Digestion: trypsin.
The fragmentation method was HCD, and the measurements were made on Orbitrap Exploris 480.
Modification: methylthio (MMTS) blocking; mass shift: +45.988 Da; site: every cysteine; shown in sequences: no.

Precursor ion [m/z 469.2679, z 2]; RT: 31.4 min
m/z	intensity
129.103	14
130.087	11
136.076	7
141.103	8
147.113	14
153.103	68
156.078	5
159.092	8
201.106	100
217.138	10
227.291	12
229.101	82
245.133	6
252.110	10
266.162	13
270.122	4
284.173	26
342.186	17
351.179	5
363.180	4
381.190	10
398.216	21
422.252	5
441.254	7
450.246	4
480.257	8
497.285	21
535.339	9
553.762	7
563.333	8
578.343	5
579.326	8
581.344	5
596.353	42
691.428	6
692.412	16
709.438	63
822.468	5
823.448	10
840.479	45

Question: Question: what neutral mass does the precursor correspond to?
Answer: 936.521 Da, which is the difference m/z − 1.00728 multiplied by 2.

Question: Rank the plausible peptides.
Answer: PMIVVNHK
Est. probability: 99%

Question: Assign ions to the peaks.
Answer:
129.103 → y1-H2O
130.087 → y1-NH3
147.113 → y1
201.106 → a2
217.138 → MI-CO internal
229.101 → b2
245.133 → MI internal
252.110 → NH internal
266.162 → y2-H2O
284.173 → y2
342.186 → b3
351.179 → VNH internal
381.190 → y3-NH3
398.216 → y3
441.254 → b4
450.246 → VVNH internal
480.257 → y4-NH3
497.285 → y4
579.326 → y5-NH3
596.353 → y5
692.412 → y6-NH3
709.438 → y6
823.448 → y7-NH3
840.479 → y7

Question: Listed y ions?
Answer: y1, y2, y3, y4, y5, y6 and y7.

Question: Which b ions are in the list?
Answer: b2, b3 and b4.

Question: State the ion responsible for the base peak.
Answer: Assignment for m/z 201.106: a2, i.e. the first 2 residues (PM), charge 1+, minus CO.

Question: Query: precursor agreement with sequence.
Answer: The deviation from the calculated m/z of 469.2680 is -0.3 ppm.